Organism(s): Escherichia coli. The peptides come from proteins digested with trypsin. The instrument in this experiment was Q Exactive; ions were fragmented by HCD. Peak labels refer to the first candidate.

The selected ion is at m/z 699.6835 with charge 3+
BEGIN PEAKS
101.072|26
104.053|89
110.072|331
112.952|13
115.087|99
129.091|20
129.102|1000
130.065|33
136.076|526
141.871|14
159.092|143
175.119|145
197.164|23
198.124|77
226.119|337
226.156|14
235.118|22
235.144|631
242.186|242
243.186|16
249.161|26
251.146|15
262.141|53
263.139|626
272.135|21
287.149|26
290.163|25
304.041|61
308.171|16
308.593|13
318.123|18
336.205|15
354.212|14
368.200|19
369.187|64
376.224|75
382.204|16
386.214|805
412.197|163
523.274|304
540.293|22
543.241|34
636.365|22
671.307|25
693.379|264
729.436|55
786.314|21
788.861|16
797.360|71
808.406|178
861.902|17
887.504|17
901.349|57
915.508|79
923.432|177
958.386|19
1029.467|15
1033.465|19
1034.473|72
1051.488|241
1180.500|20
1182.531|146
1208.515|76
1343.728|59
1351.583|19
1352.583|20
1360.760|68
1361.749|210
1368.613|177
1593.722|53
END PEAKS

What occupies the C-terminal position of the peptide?
Arginine, R.

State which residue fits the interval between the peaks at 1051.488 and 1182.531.
The match is methionine (M): gap 131.043, residue mass 131.040.

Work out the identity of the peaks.
175.119: y1, 386.214: y3, 523.274: y4, 262.141: y4++, 693.379: y6, 808.406: y7, 923.432: y8, 1051.488: y9, 1182.531: y10, 1368.613: y11, 1593.722: y13, 797.360: y13++, 263.139: b2, 376.224: b3, 729.436: b6, 915.508: b7, 272.135: y2-NH3, 369.187: y3-NH3, 1034.473: y9-NH3, 1351.583: y11-NH3, 235.144: a2, 198.124: int(PQ-CO), 226.119: int(PQ), 226.156: int(KP), 235.118: int(HP), 242.186: int(LK), 308.171: int(GIH), 354.212: int(KPQ), 412.197: int(PQW), 540.293: int(KPQW), 543.241: int(PQWM), 101.072: imm. Q, 104.053: imm. M, 110.072: imm. H, 136.076: imm. Y, 159.092: imm. W, 1352.583: y11-NH3 13C

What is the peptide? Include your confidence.
VYLKPQWMQDDGIHPNR
Confidence: 99%

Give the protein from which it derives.
Thioesterase 1/protease 1/lysophospholipase L1 (tesA, P0ADA1), residues 170 to 186.